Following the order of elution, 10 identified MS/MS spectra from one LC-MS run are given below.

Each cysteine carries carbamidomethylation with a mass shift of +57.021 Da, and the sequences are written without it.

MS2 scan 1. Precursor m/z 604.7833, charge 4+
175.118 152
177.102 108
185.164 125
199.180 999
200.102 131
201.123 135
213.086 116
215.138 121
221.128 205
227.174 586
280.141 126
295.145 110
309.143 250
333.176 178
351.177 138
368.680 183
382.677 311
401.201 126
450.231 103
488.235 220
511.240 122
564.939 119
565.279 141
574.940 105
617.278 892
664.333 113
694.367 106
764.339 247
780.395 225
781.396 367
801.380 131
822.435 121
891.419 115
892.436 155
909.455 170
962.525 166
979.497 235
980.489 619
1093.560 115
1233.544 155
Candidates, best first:
1. AAHAHEFITGFPDGYHTMVGEK with an M+1 precursor (0.90)
Elemental formula: C109H155N29O32S
Explained intensity: 34%
Cleavages seen: 10 of 21
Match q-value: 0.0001
Peaks accounted for:
175.118 152 none
177.102 108 none
185.164 125 none
199.180 999 none
200.102 131 none
201.123 135 none
213.086 116 none
215.138 121 none
221.128 205 none
227.174 586 none
280.141 126 b3
295.145 110 none
309.143 250 b6^2
333.176 178 y3
351.177 138 b4
368.680 183 none
382.677 311 b7^2
401.201 126 y7^2
450.231 103 none
488.235 220 b5
511.240 122 y9^2
564.939 119 none
565.279 141 none
574.940 105 none
617.278 892 b6
664.333 113 y6
694.367 106 none
764.339 247 b7
780.395 225 none
781.396 367 none
801.380 131 none
822.435 121 none
891.419 115 y16-NH3^2
892.436 155 none
909.455 170 none
962.525 166 none
979.497 235 none
980.489 619 none
1093.560 115 none
1233.544 155 y11

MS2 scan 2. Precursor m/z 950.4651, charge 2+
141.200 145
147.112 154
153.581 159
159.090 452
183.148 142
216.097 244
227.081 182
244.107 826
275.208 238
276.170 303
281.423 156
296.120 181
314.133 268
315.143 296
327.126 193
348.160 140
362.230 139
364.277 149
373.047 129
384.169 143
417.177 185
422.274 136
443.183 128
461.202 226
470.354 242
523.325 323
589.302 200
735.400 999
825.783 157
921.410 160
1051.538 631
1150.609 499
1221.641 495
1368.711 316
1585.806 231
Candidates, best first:
1. WGASEFAVTSQPDTFKK with an M+1 precursor (0.99)
Elemental formula: C87H127N21O27
Explained intensity: 70%
Cleavages seen: 11 of 16
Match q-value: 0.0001
Peaks accounted for:
141.200 145 none
147.112 154 y1
153.581 159 none
159.090 452 immonium W
183.148 142 none
216.097 244 int. SQ
227.081 182 none
244.107 826 b2
275.208 238 y2
276.170 303 int. FK
281.423 156 none
296.120 181 int. PDT-H2O
314.133 268 int. PDT
315.143 296 b3
327.126 193 none
348.160 140 none
362.230 139 none
364.277 149 none
373.047 129 none
384.169 143 b4-H2O
417.177 185 none
422.274 136 y3
443.183 128 none
461.202 226 int. PDTF
470.354 242 none
523.325 323 y4
589.302 200 none
735.400 999 y6
825.783 157 none
921.410 160 none
1051.538 631 y9
1150.609 499 y10
1221.641 495 y11
1368.711 316 y12
1585.806 231 none

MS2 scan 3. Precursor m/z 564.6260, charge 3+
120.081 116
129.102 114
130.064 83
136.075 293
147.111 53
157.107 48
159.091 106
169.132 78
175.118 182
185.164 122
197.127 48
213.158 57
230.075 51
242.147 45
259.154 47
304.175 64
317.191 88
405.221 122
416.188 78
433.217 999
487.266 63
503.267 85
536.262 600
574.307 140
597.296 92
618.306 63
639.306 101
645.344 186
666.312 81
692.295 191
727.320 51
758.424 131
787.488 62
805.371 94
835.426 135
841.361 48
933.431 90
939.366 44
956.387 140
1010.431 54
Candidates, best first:
1. ERDYQLQLAAWAAR with an M+1 precursor (0.99)
Elemental formula: C75H115N23O22
Explained intensity: 31%
Cleavages seen: 8 of 13
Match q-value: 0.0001
Peaks accounted for:
120.081 116 none
129.102 114 none
130.064 83 none
136.075 293 immonium Y
147.111 53 none
157.107 48 y1-H2O
159.091 106 immonium W
169.132 78 none
175.118 182 y1
185.164 122 none
197.127 48 none
213.158 57 none
230.075 51 none
242.147 45 none
259.154 47 none
304.175 64 none
317.191 88 y3
405.221 122 none
416.188 78 none
433.217 999 none
487.266 63 none
503.267 85 y4
536.262 600 none
574.307 140 y5
597.296 92 none
618.306 63 none
639.306 101 none
645.344 186 y6
666.312 81 none
692.295 191 b5
727.320 51 none
758.424 131 y7
787.488 62 none
805.371 94 b6
835.426 135 none
841.361 48 none
933.431 90 b7
939.366 44 none
956.387 140 none
1010.431 54 none

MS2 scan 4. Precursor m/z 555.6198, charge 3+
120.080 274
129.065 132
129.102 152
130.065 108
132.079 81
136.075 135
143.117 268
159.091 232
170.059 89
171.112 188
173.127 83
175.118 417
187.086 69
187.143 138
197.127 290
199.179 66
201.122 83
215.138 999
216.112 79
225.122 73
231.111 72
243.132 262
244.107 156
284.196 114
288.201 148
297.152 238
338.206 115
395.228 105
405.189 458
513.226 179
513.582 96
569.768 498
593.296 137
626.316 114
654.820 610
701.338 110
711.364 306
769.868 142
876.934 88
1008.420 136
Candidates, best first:
1. EIIGILTDTDMMRR with an M+1 precursor (0.99)
Elemental formula: C69H122N20O23S2
Explained intensity: 65%
Cleavages seen: 8 of 13
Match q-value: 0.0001
Peaks accounted for:
120.080 274 none
129.065 132 none
129.102 152 none
130.065 108 none
132.079 81 none
136.075 135 none
143.117 268 int. IG-CO
159.091 232 none
170.059 89 none
171.112 188 int. IG
173.127 83 none
175.118 417 y1
187.086 69 none
187.143 138 none
197.127 290 none
199.179 66 none
201.122 83 none
215.138 999 a2
216.112 79 none
225.122 73 b2-H2O
231.111 72 none
243.132 262 b2
244.107 156 none
284.196 114 int. IIG
288.201 148 none
297.152 238 y4^2
338.206 115 b3-H2O
395.228 105 b4-H2O
405.189 458 y6^2
513.226 179 y8^2
513.582 96 none
569.768 498 y9^2
593.296 137 y4
626.316 114 y10^2
654.820 610 y11^2
701.338 110 none
711.364 306 y12^2
769.868 142 none
876.934 88 none
1008.420 136 y8-NH3

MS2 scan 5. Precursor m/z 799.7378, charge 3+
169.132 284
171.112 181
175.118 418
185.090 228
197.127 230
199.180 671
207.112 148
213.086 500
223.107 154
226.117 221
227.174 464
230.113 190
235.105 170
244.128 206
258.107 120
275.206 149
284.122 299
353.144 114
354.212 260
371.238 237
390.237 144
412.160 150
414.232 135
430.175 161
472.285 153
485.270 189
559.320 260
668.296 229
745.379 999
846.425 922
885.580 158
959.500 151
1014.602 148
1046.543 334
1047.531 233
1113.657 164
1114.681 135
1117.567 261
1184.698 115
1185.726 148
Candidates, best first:
1. LIYAANFQTQEASLTGESTPVR with an M+1 precursor (0.95)
Elemental formula: C105H166N28O36
Explained intensity: 61%
Cleavages seen: 11 of 21
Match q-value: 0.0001
Peaks accounted for:
169.132 284 int. PV-CO
171.112 181 none
175.118 418 y1
185.090 228 none
197.127 230 int. PV
199.180 671 a2
207.112 148 int. YA-CO
213.086 500 none
223.107 154 none
226.117 221 none
227.174 464 b2
230.113 190 int. QT
235.105 170 int. YA
244.128 206 none
258.107 120 int. QE
275.206 149 none
284.122 299 none
353.144 114 none
354.212 260 y3-NH3
371.238 237 y3
390.237 144 b3
412.160 150 none
414.232 135 none
430.175 161 none
472.285 153 y4
485.270 189 none
559.320 260 y5
668.296 229 none
745.379 999 y7
846.425 922 y8
885.580 158 none
959.500 151 y9
1014.602 148 none
1046.543 334 y10
1047.531 233 none
1113.657 164 none
1114.681 135 none
1117.567 261 y11
1184.698 115 none
1185.726 148 none

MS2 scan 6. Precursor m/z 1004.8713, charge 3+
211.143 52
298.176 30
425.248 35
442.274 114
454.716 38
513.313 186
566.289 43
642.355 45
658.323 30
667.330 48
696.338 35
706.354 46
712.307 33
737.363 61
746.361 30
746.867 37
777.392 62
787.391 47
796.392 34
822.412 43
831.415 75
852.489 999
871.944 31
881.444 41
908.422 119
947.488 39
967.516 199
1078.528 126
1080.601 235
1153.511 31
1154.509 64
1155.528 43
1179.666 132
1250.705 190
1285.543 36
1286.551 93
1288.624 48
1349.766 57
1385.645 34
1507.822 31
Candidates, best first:
1. AVPVKDHEAMPLSQGTVAVLDPLEAPLGR with an M+2 precursor (0.90)
Elemental formula: C133H220N36O41S
Explained intensity: 70%
Cleavages seen: 11 of 28
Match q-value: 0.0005
Peaks accounted for:
211.143 52 int. PL
298.176 30 int. PLS
425.248 35 y4-NH3
442.274 114 y4
454.716 38 none
513.313 186 y5
566.289 43 none
642.355 45 y6
658.323 30 none
667.330 48 none
696.338 35 none
706.354 46 none
712.307 33 none
737.363 61 none
746.361 30 none
746.867 37 none
777.392 62 none
787.391 47 none
796.392 34 none
822.412 43 b16-H2O^2
831.415 75 b16^2
852.489 999 y8
871.944 31 b17-H2O^2
881.444 41 none
908.422 119 none
947.488 39 b9
967.516 199 y9
1078.528 126 b10
1080.601 235 y10
1153.511 31 none
1154.509 64 none
1155.528 43 none
1179.666 132 y11
1250.705 190 y12
1285.543 36 none
1286.551 93 none
1288.624 48 none
1349.766 57 y13
1385.645 34 none
1507.822 31 none

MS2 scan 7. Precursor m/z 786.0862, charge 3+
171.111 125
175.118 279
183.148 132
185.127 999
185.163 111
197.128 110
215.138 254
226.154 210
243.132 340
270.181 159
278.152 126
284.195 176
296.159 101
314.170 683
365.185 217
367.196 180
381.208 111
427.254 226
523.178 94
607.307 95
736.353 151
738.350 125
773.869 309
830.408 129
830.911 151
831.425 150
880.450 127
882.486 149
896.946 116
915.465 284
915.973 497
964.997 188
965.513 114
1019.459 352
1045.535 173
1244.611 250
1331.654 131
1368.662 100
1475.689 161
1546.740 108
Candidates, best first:
1. ALELVGLLAGSSPKPADEIESMK with an M+1 precursor (0.99)
Elemental formula: C103H175N25O35S
Explained intensity: 77%
Cleavages seen: 14 of 22
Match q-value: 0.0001
Peaks accounted for:
171.111 125 int. GL
175.118 279 none
183.148 132 none
185.127 999 b2
185.163 111 none
197.128 110 none
215.138 254 int. LE-CO
226.154 210 int. PK
243.132 340 int. LE
270.181 159 int. LVG
278.152 126 y2
284.195 176 int. GLL
296.159 101 b3-H2O
314.170 683 b3
365.185 217 y3
367.196 180 none
381.208 111 none
427.254 226 b4
523.178 94 none
607.307 95 y5
736.353 151 y6
738.350 125 y14^2
773.869 309 y15^2
830.408 129 y16^2
830.911 151 y16^2+i
831.425 150 none
880.450 127 none
882.486 149 none
896.946 116 none
915.465 284 y18^2
915.973 497 y18^2+i
964.997 188 y19^2
965.513 114 none
1019.459 352 y9
1045.535 173 none
1244.611 250 y11
1331.654 131 y12
1368.662 100 none
1475.689 161 y14
1546.740 108 y15

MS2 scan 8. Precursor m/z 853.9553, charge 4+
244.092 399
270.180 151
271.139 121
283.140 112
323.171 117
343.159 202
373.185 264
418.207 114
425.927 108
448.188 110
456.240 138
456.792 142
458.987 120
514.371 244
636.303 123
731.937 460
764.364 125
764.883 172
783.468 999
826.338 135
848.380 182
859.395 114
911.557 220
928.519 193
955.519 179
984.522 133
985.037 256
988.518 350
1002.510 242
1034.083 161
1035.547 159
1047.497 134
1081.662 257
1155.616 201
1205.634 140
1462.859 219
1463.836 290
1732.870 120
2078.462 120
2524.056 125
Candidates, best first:
1. FGVNEGEGVLVNEVFDKDPAAAAGIKPGDIIIR with an M+2 precursor (0.90)
Elemental formula: C153H244N40O48
Explained intensity: 50%
Cleavages seen: 9 of 32
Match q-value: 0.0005
Peaks accounted for:
244.092 399 int. GEG
270.180 151 int. GVL
271.139 121 int. GVN
283.140 112 none
323.171 117 none
343.159 202 int. VNE
373.185 264 none
418.207 114 b4
425.927 108 none
448.188 110 none
456.240 138 int. LVNE
456.792 142 none
458.987 120 none
514.371 244 y4
636.303 123 none
731.937 460 y15^2
764.364 125 none
764.883 172 none
783.468 999 y7
826.338 135 none
848.380 182 none
859.395 114 none
911.557 220 y8
928.519 193 none
955.519 179 y28^3
984.522 133 none
985.037 256 none
988.518 350 none
1002.510 242 none
1034.083 161 y20^2
1035.547 159 none
1047.497 134 none
1081.662 257 y10
1155.616 201 y22^2
1205.634 140 none
1462.859 219 y15
1463.836 290 none
1732.870 120 none
2078.462 120 none
2524.056 125 none

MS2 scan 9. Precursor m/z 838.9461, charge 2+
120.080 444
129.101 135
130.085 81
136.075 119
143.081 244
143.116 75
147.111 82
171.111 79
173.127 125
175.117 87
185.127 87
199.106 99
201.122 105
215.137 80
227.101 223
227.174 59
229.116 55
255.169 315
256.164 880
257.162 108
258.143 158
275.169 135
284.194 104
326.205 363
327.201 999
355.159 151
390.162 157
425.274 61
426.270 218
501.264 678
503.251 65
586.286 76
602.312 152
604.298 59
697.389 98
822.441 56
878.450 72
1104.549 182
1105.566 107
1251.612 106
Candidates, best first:
1. (+43.01)-VLAVFPEYLTPEQK (0.90)
Elemental formula: C79H121N17O23
Explained intensity: 79%
Cleavages seen: 10 of 13
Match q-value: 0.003
Peaks accounted for:
120.080 444 immonium F
129.101 135 y1-H2O
130.085 81 y1-NH3
136.075 119 immonium Y
143.081 244 b1
143.116 75 int. AV-CO
147.111 82 y1
171.111 79 int. AV
173.127 125 none
175.117 87 none
185.127 87 int. LA
199.106 99 int. TP
201.122 105 none
215.137 80 int. LT
227.101 223 int. PE
227.174 59 none
229.116 55 none
255.169 315 none
256.164 880 b2
257.162 108 none
258.143 158 y2-NH3
275.169 135 y2
284.194 104 int. LAV
326.205 363 none
327.201 999 b3
355.159 151 int. PEQ
390.162 157 int. PEY
425.274 61 none
426.270 218 b4
501.264 678 y4
503.251 65 none
586.286 76 none
602.312 152 y5
604.298 59 int. PEYLT
697.389 98 y6-H2O
822.441 56 none
878.450 72 y7
1104.549 182 y9
1105.566 107 none
1251.612 106 y10

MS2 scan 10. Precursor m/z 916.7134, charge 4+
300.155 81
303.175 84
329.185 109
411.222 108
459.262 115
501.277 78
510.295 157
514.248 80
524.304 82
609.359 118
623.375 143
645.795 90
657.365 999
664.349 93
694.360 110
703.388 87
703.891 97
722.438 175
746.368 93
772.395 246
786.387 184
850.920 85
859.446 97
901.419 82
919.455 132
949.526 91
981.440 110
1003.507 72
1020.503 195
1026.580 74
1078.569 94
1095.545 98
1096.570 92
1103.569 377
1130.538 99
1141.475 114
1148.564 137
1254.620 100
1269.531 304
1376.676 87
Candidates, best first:
1. IPLAEVVSGTEFTEADAESVLKDIQTFDPTGVGAR with an M+1 precursor (0.90)
Elemental formula: C161H256N40O57
Explained intensity: 57%
Cleavages seen: 13 of 34
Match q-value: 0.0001
Peaks accounted for:
300.155 81 int. AEV
303.175 84 y3
329.185 109 y7^2
411.222 108 int. PLAE
459.262 115 y5
501.277 78 none
510.295 157 none
514.248 80 none
524.304 82 b5
609.359 118 int. PLAEVV
623.375 143 b6
645.795 90 none
657.365 999 y7
664.349 93 none
694.360 110 none
703.388 87 none
703.891 97 none
722.438 175 b7
746.368 93 none
772.395 246 y8
786.387 184 none
850.920 85 none
859.446 97 none
901.419 82 none
919.455 132 y9
949.526 91 b10-H2O
981.440 110 none
1003.507 72 none
1020.503 195 y10
1026.580 74 none
1078.569 94 b11-H2O
1095.545 98 y21^2
1096.570 92 b11
1103.569 377 none
1130.538 99 y11-H2O
1141.475 114 none
1148.564 137 y11
1254.620 100 none
1269.531 304 none
1376.676 87 y13

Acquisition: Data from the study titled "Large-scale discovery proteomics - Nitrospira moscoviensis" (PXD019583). Taxon: Nitrospira moscoviensis. Soluble proteins: bead/sonication lysis, TCA precipitation, urea, DTT/IAM, trypsin, high pH RP fractionation (8 fractions). Membranes: French press, ultracentrifugation, DDM solubilisation, LysC/trypsin/chymotrypsin digests, Oasis HLB. Nano-LC DDA on Q Exactive Plus, duplicate injections. Experimental condition: run type: fraction series; strain: M-1; genome: NZ_CP011801.1; material: cells; medium: NOB mineral salts medium with nitrite; setting: membrane bioreactor, steady state; extract: soluble protein fraction, high pH reversed-phase fractionated; fraction: high pH fraction 6. Enzyme: trypsin.